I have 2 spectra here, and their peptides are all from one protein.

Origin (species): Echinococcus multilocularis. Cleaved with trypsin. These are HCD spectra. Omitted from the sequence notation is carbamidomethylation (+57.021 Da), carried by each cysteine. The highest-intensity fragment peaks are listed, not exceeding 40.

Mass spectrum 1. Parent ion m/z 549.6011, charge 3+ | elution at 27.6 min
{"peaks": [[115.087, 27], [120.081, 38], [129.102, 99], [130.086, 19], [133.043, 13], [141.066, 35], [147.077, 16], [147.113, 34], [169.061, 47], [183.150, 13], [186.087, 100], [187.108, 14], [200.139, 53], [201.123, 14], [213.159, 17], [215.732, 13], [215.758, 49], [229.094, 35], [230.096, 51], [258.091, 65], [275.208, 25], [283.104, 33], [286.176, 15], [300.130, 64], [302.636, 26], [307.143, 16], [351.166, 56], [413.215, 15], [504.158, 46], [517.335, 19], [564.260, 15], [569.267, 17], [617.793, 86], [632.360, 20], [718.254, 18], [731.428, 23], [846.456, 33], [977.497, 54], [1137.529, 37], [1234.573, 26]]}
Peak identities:
m/z 186.087: b2
m/z 129.102: y1-H2O
m/z 617.793: y10++
m/z 258.091: int. PC
m/z 300.130: b3
m/z 977.497: y8
m/z 230.096: int. PC-CO
m/z 169.061: b2-NH3
m/z 504.158: int. PCMD
m/z 1137.529: y9
m/z 229.094: int. NN
m/z 147.113: y1
m/z 283.104: b3-NH3
m/z 846.456: y7
m/z 1234.573: y10
m/z 275.208: y2
m/z 731.428: y6
m/z 632.360: y5
m/z 517.335: y4
m/z 130.086: y1-NH3
m/z 718.254: int. PCMDVD
m/z 569.267: y9++
m/z 413.215: b4
m/z 133.043: imm(C(cam))
Assignment: ANNIPCMDVDELKK - 0.99

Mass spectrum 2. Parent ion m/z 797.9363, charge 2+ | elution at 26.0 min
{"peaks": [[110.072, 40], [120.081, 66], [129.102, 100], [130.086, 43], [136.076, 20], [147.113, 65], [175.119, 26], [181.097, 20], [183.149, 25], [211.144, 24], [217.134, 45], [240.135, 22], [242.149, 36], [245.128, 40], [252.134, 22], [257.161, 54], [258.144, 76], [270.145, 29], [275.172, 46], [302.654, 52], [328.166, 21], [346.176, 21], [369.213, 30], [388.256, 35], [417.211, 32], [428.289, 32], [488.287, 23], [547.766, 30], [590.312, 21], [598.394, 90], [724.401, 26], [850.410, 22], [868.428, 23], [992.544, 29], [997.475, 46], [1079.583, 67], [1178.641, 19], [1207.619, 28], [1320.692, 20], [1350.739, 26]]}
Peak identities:
m/z 129.102: y1-H2O
m/z 598.394: y5
m/z 258.144: y2-NH3
m/z 1079.583: y9
m/z 120.081: imm(F)
m/z 147.113: y1
m/z 257.161: y2-H2O
m/z 997.475: b9
m/z 275.172: y2
m/z 217.134: a2
m/z 130.086: y1-NH3
m/z 110.072: imm(H)
m/z 245.128: b2
m/z 242.149: int. LQ
m/z 388.256: y3
m/z 417.211: b4
m/z 547.766: b10++
m/z 369.213: int. PTAV
m/z 992.544: y8
m/z 270.145: int. PTA
m/z 1207.619: b11
m/z 1350.739: y12
m/z 724.401: y13++
m/z 183.149: int. PL-CO
m/z 211.144: int. PL
m/z 868.428: b8
m/z 850.410: b8-H2O
m/z 252.134: int. PTA-H2O
m/z 346.176: b3
m/z 328.166: b3-H2O
m/z 1320.692: b12
m/z 1178.641: y10
Assignment: FPTAVSHQEPLLQK - 0.99

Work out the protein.
Ribosomal protein (EmuJ_000776500, A0A068Y6N5).

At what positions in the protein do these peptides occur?
ANNIPCMDVDELKK (80-93), FPTAVSHQEPLLQK (147-160).

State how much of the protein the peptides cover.
Of 230 residues, they cover 28 (12%).